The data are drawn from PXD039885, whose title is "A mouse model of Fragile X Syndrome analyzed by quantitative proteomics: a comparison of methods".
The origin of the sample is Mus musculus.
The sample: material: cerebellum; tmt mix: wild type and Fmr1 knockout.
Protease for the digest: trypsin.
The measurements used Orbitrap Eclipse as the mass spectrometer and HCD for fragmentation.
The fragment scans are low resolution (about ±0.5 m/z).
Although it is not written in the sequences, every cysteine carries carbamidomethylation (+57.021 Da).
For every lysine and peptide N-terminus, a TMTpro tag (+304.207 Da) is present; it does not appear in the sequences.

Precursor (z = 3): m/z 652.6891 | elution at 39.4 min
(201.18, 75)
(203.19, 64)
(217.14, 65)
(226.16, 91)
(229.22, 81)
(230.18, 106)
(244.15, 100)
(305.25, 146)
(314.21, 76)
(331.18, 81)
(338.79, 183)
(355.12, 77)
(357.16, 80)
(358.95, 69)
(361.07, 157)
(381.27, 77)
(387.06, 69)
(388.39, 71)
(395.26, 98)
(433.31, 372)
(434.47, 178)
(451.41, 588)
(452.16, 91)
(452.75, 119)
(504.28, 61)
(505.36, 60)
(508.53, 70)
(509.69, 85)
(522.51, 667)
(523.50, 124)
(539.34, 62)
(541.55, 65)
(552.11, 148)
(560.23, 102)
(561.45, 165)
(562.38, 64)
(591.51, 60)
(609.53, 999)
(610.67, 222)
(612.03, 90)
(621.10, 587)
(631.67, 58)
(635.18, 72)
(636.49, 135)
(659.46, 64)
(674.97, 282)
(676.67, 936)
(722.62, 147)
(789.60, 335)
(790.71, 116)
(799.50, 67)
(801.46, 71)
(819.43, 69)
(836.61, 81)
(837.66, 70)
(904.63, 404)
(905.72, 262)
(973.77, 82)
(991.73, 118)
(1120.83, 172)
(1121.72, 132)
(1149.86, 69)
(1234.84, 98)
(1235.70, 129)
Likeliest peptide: QQDIDSENLSAK (confident)
Modified residues: only the fixed ones | Elemental formula: C70[13C]14H140N18[15N]4O30 | Precursor mass error: -0.1 ppm | Share of listed intensity explained: 62% | Bonds covered: 10 of 11 | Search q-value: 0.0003 | From protein: N-alpha-acetyltransferase 16, NatA auxiliary subunit (Naa16, Q9DBB4) | Residues: 579-590 | Precursor neutral mass: 1955.045 Da
Peak identities:
(201.18, 75) = n/a
(203.19, 64) = n/a
(217.14, 65) = n/a
(226.16, 91) = n/a
(229.22, 81) = n/a
(230.18, 106) = n/a
(244.15, 100) = n/a
(305.25, 146) = y3²⁺
(314.21, 76) = n/a
(331.18, 81) = n/a
(338.79, 183) = b3²⁺
(355.12, 77) = n/a
(357.16, 80) = n/a
(358.95, 69) = n/a
(361.07, 157) = n/a
(381.27, 77) = n/a
(387.06, 69) = n/a
(388.39, 71) = n/a
(395.26, 98) = n/a
(433.31, 372) = b1 or y1-H2O
(434.47, 178) = n/a
(451.41, 588) = y1
(452.16, 91) = n/a
(452.75, 119) = n/a
(504.28, 61) = n/a
(505.36, 60) = n/a
(508.53, 70) = n/a
(509.69, 85) = n/a
(522.51, 667) = y2
(523.50, 124) = y2 iso1
(539.34, 62) = n/a
(541.55, 65) = n/a
(552.11, 148) = b7-H2O²⁺
(560.23, 102) = n/a
(561.45, 165) = b2
(562.38, 64) = b2 iso1
(591.51, 60) = y3-H2O
(609.53, 999) = y3
(610.67, 222) = y3 iso1
(612.03, 90) = n/a
(621.10, 587) = n/a
(631.67, 58) = n/a
(635.18, 72) = n/a
(636.49, 135) = n/a
(659.46, 64) = b3-NH3
(674.97, 282) = n/a
(676.67, 936) = b3
(722.62, 147) = y4
(789.60, 335) = b4
(790.71, 116) = b4 iso1
(799.50, 67) = n/a
(801.46, 71) = n/a
(819.43, 69) = n/a
(836.61, 81) = y5
(837.66, 70) = n/a
(904.63, 404) = b5
(905.72, 262) = b5 iso1
(973.77, 82) = n/a
(991.73, 118) = b6
(1120.83, 172) = b7
(1121.72, 132) = b7 iso1
(1149.86, 69) = n/a
(1234.84, 98) = b8
(1235.70, 129) = n/a